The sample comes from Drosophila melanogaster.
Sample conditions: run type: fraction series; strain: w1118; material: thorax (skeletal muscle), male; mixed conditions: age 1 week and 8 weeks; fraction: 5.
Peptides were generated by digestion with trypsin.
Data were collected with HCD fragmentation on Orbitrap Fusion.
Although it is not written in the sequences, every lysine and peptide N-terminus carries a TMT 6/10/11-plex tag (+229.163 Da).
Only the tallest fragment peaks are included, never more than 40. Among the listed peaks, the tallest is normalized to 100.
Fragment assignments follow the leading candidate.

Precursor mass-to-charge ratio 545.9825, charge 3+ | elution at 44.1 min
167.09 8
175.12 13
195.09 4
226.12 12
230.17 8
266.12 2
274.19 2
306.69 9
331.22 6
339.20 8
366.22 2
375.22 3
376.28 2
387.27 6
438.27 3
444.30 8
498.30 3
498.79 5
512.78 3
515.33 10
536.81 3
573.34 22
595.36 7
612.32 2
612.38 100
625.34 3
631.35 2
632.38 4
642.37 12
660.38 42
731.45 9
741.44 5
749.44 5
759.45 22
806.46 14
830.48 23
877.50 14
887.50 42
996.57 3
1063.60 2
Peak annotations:
175.12 y1
274.19 y2
387.27 y3
515.33 y4
612.38 y5
306.69 y5(2+)
749.44 y6
375.22 y6(2+)
806.46 y7
877.50 y8
1063.60 y10
331.22 b1
444.30 b2
573.34 b3
660.38 b4
759.45 b5
830.48 b6
887.50 b7
512.78 b8(2+)
625.34 b10(2+)
498.30 y4-NH3
595.36 y5-NH3
642.37 b4-H2O
741.44 b5-H2O
632.38 a4
731.45 a5
167.09 int. GH-CO
195.09 int. GH
226.12 int. PQ
266.12 int. AGH
339.20 int. PQI
438.27 int. PQIV
230.17 cleaved tag
Putative peptide: TLESVAGHPQIVR
Match probability: 99%
PTMs: only the fixed ones | Monoisotopic mass: 1634.9307 Da | Precursor error: -3.1 ppm | Explained intensity: 96% | Residues the ladder does not order: none